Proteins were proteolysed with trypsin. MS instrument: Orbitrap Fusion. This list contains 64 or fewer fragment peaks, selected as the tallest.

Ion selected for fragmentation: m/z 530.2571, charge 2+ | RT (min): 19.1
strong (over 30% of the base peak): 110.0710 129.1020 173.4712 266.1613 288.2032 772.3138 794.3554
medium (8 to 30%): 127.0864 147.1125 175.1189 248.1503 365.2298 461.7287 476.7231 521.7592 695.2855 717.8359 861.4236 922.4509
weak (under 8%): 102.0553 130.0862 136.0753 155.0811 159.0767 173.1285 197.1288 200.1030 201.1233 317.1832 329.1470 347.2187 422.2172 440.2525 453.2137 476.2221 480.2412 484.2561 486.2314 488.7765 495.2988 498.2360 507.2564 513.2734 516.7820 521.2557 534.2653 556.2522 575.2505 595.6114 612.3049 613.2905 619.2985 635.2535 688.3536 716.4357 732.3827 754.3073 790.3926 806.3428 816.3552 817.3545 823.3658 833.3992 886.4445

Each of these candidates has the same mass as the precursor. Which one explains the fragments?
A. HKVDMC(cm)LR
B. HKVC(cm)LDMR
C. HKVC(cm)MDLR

C
Count of matched b and y ions: 9 for A, 8 for B and 11 for C.

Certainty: confident
Assignments: 175.1189 y1 | 288.2032 y2 | 534.2653 y4 | 695.2855 y5 | 794.3554 y6 | 922.4509 y7 | 461.7287 y7^2 | 266.1613 b2 | 365.2298 b3 | 329.1470 b5^2 | 772.3138 b6 | 453.2137 y7-17^2 | 248.1503 b2-18 | 347.2187 b3-18 | 754.3073 b6-18 | 521.2557 precursor-18^2 | 110.0710 H immonium